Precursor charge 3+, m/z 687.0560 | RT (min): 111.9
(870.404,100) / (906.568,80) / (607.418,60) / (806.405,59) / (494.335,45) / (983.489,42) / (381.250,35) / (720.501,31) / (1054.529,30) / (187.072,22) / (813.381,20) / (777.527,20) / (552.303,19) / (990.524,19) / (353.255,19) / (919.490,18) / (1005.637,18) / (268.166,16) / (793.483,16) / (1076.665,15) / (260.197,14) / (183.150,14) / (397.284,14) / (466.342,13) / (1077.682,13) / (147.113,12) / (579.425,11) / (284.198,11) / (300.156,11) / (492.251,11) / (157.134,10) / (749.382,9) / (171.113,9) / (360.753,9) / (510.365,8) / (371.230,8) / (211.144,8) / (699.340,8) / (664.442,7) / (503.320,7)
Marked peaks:
147.113  y(1) +K
260.197  y(2) +L
552.303  y(4) +YE
699.340  y(5) +M(ox)
813.381  y(6) +N
870.404  y(7) +G
983.489  y(8) +L
492.251  y(8)(2+)
1054.529  y(9) +A
211.144  b(2) +PI
268.166  b(3) +G
381.250  b(4) +L
494.335  b(5) +I
607.418  b(6) +L
720.501  b(7) +L
777.527  b(8) +G
906.568  b(9) +E
1005.637  b(10) +V
1076.665  b(11) +A
371.230  y(3)-H2O
749.382  y(6)-CH4SO
806.405  y(7)-CH4SO
919.490  y(8)-CH4SO
990.524  y(9)-CH4SO
183.150  a(2)
353.255  a(4)
466.342  a(5)
579.425  a(6)
171.113  IG internal
187.072  GE internal
284.198  IGL internal
300.156  LGE internal
397.284  IGLI internal
Potential peptides: {"PIGLILLGEVALGNM(ox)YELK": 0.99}
Molecular formula: C95H159N21O27S
Error: +1.3 ppm
Cleavages seen: 16 of 18
Protein's organism: Homo sapiens
Measured neutral mass: 2058.146 Da
Order taken from the database: P1-I2, Y16-E17

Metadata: Source organism: Homo sapiens. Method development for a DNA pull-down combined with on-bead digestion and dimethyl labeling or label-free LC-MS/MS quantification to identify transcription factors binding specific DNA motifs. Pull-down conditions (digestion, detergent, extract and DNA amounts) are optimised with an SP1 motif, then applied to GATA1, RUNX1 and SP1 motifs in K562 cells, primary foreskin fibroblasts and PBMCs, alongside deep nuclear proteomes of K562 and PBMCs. Recorded for this sample: treatment: SP1 motif DNA; method: label-free. The experiment used HCD for fragmentation.